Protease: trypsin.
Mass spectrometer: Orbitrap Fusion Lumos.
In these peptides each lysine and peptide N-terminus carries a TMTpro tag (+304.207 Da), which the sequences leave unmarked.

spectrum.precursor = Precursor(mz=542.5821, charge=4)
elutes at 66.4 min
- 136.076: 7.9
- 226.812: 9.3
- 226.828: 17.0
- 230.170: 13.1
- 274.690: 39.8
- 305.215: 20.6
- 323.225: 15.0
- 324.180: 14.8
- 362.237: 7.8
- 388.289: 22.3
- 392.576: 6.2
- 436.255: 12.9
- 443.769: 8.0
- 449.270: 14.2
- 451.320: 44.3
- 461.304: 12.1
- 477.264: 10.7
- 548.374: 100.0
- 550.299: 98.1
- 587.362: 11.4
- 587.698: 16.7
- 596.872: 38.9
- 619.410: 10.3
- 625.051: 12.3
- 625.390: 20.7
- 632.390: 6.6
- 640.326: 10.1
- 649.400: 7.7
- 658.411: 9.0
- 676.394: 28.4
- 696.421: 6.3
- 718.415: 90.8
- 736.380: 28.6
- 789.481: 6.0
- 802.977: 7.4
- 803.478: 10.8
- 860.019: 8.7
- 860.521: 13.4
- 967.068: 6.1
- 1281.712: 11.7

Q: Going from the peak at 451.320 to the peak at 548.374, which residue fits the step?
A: For a gap of 97.054, the match is proline (P), with residue mass 97.053.

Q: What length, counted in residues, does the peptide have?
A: It has 12 residues.

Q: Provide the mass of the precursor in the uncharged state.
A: Applying (m/z − 1.00728) × 4 yields 2166.299 Da.

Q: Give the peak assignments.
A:
451.32  y1 +K
548.37  y2 +P
274.69  y2++
619.41  y3 +A
436.26  b1 +M
550.30  b2 +N
596.87  b5++ +PLK
632.39  b6++ +A
718.42  b8++ +GD
443.77  y6-H2O++
676.39  int KAGD
305.22  cleaved tag

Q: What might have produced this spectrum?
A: MNPLKAGDIAPK
ID confidence: firm, 99%

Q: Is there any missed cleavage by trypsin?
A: 1 found, after K5.